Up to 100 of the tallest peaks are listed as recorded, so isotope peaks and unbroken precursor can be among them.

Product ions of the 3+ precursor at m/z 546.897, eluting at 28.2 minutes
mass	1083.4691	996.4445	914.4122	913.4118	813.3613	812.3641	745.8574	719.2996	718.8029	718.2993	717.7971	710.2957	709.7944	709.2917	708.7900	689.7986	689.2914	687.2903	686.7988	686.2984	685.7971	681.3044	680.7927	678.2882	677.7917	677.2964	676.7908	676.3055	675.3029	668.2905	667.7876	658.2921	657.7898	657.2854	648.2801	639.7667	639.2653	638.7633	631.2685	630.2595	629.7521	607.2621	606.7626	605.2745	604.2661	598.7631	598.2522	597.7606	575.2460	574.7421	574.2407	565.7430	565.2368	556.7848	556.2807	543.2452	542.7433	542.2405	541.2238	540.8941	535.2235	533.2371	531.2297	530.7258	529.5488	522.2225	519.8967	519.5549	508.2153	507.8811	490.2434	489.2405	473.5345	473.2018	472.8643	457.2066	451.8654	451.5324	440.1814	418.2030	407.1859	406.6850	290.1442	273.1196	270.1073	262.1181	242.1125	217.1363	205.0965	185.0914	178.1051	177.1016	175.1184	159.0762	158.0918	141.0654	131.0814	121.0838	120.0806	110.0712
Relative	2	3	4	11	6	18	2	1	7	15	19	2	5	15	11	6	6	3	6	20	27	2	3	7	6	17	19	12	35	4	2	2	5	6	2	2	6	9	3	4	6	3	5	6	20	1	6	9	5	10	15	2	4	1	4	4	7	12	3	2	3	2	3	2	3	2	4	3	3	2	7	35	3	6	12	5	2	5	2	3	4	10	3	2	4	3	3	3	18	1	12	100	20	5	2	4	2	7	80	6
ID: GFGTESM(ox)THADAQDR
Est. probability: 0.99
Molecular formula: C65H99N21O27S
Theoretical neutral mass: 1637.6740 Da
Fragment matches:
175.1184 y1
290.1442 y2
418.2030 y3
489.2405 y4
604.2661 y5
675.3029 y6
812.3641 y7
406.6850 y7²⁺
913.4118 y8
457.2066 y8²⁺
530.7258 y9²⁺
574.2407 y10²⁺
638.7633 y11²⁺
689.2914 y12²⁺
717.7971 y13²⁺
205.0965 b2
262.1181 b3
158.0918 y1-NH3
273.1196 y2-NH3
996.4445 y9-CH4SO
542.2405 y10-CH4SO²⁺
565.2368 y10-H2O²⁺
606.7626 y11-CH4SO²⁺
629.7521 y11-H2O²⁺
657.2854 y12-CH4SO²⁺
685.7971 y13-CH4SO²⁺
708.7900 y13-H2O²⁺
177.1016 a2
540.8941 parent-H2O³⁺
541.2238 parent-NH3³⁺
131.0814 internal-GT-CO
141.0654 internal-GT-H2O
159.0762 internal-GT
110.0712 immonium H
120.0806 immonium F
121.0838 immonium F 13C
178.1051 a2 13C
407.1859 y7²⁺ 13C
490.2434 y4 13C
542.7433 y10-CH4SO²⁺ 13C
543.2452 y10-CH4SO²⁺ 13C2
565.7430 y10-H2O²⁺ 13C
574.7421 y10²⁺ 13C
575.2460 y10²⁺ 13C2
605.2745 y5 13C
607.2621 y11-CH4SO²⁺ 13C
630.2595 y11-H2O²⁺ 13C
639.2653 y11²⁺ 13C
639.7667 y11²⁺ 13C2
657.7898 y12-CH4SO²⁺ 13C
658.2921 y12-CH4SO²⁺ 13C2
676.3055 y6 13C
686.2984 y13-CH4SO²⁺ 13C
686.7988 y13-CH4SO²⁺ 13C2
689.7986 y12²⁺ 13C
709.2917 y13-H2O²⁺ 13C
709.7944 y13-H2O²⁺ 13C2
710.2957 y13-H2O²⁺ 13C3
718.2993 y13²⁺ 13C
718.8029 y13²⁺ 13C2
719.2996 y13²⁺ 13C3
813.3613 y7 13C
914.4122 y8 13C

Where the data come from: Taxon: Homo sapiens. Note that fragmentation was by HCD.